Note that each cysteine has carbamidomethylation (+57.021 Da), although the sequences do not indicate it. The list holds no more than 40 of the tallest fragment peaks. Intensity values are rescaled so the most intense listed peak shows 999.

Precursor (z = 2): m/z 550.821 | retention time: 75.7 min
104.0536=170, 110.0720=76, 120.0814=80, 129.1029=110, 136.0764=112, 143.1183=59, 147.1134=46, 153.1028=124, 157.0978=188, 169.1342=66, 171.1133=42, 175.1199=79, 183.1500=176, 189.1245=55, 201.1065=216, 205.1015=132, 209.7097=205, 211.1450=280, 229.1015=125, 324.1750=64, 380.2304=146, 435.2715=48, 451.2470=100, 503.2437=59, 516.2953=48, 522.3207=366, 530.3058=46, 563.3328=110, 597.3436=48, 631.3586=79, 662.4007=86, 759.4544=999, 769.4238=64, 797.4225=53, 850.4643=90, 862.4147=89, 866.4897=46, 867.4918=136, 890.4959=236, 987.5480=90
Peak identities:
| m/z | ion |
|---|---|
| 104.0536 | immonium M |
| 129.1029 | y1-H2O |
| 136.0764 | immonium Y |
| 147.1134 | y1 |
| 183.1500 | a2 |
| 201.1065 | int. PM-CO |
| 211.1450 | b2 |
| 229.1015 | int. PM |
| 324.1750 | b3-H2O |
| 380.2304 | y6++ |
| 516.2953 | int. PVYR |
| 563.3328 | y4 |
| 662.4007 | y5 |
| 759.4544 | y6 |
| 890.4959 | y7 |
| 987.5480 | y8 |
Candidates:
1. LPMPVYRPK: 99%
Molecular formula: C52H85N13O11S
Backbone bonds with an ion: 6 of 8
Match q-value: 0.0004
Source protein: Large ribosomal subunit protein mL51 (mRpL51, Q9VLJ9)

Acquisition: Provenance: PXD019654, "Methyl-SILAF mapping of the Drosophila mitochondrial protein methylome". Derived from Drosophila melanogaster. Digested with trypsin. Note that fragmentation was by HCD.